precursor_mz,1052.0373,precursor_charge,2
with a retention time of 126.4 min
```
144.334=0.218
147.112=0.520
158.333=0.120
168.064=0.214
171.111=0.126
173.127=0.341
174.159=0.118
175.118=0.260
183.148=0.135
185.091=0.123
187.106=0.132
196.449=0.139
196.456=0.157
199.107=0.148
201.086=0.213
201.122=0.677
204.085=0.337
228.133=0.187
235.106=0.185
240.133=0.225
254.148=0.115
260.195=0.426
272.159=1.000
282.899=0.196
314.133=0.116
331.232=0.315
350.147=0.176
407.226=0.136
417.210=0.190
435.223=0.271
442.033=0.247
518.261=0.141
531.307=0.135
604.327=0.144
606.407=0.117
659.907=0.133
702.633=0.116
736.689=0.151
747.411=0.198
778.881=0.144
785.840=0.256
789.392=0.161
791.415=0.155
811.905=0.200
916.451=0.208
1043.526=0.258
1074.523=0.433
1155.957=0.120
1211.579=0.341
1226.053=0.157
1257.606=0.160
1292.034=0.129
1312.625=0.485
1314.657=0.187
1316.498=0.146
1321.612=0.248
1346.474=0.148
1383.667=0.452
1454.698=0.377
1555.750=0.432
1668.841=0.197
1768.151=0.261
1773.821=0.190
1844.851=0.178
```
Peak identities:
y1	147.11
y2	260.20
y3	331.23
y5	531.31
y7	789.39
y10	1074.52
y11	1211.58
y12	1312.63
y13	1383.67
y14	1454.70
y15	1555.75
y16	1668.84
y17++	916.45
b2	201.12
b3	272.16
b4	435.22
b8	791.42
b13	1314.66
b3-H2O	254.15
b4-H2O	417.21
a2	173.13
a4	407.23
internal-GL	171.11
internal-EA	201.09
internal-AY	235.11
Candidate: SLAYLTAATHGLDEEAEALK
Posterior probability: 0.99
Other candidates: none found
PTMs: none; Formula: C92H147N23O33; Theoretical neutral mass: 2102.0532 Da; Mass error: +3.3 ppm; Intensity explained: 54%; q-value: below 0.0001; Source protein: Coatomer subunit alpha (COPA, A0A671W9R9); Organism: Sparus aurata; Neutral mass: 2102.060 Da; Order not fixed by the main ion series: S1-L2, G11-D13, A16-E17

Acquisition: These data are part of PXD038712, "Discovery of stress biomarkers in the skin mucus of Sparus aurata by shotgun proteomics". Organism(s): Sparus aurata. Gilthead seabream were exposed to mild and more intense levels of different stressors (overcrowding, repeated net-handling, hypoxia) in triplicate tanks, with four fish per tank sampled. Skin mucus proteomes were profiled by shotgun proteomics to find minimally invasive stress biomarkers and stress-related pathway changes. Recorded for this sample: material: skin mucus; treatment: hypoxia. Digestion of the proteins employed trypsin. For these measurements the instrument was Q Exactive.